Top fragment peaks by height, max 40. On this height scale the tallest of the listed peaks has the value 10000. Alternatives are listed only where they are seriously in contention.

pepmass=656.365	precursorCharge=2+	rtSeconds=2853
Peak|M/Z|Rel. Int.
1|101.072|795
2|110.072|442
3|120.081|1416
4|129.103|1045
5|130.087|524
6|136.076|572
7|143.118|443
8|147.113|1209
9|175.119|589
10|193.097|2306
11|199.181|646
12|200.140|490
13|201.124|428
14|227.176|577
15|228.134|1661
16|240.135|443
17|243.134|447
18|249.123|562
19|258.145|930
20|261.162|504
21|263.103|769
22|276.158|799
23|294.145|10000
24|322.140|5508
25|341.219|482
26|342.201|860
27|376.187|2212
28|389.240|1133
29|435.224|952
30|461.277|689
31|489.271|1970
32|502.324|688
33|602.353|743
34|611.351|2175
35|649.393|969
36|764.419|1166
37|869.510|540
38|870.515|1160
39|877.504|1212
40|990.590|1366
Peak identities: 147.11 y1 | 276.16 y2 | 389.24 y3 | 502.32 y4 | 649.39 y5 | 764.42 y6 | 877.50 y7 | 990.59 y8 | 322.14 b2 | 435.22 b3 | 129.10 y1-18 | 130.09 y1-17 | 258.15 y2-18 | 294.15 a2 | 199.18 internal LI-28 | 227.18 internal LI | 243.13 internal LE | 261.16 internal FL | 263.10 internal DF | 342.20 internal LID | 376.19 internal IDF | 489.27 internal LIDF | 120.08 F immonium | 136.08 Y immonium
Possible sequences:
#1 [Carbamidomethyl]-TYLIDFLLEK: 0.60

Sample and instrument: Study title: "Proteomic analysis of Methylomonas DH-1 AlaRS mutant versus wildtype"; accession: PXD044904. Sample species: Methylomonas sp. Recorded for this sample: strain: DH-1; material: cells; medium: nitrate mineral salts medium with 20% methane. The proteins underwent trypsin digestion. Recorded with HCD fragmentation (instrument: Q Exactive Plus).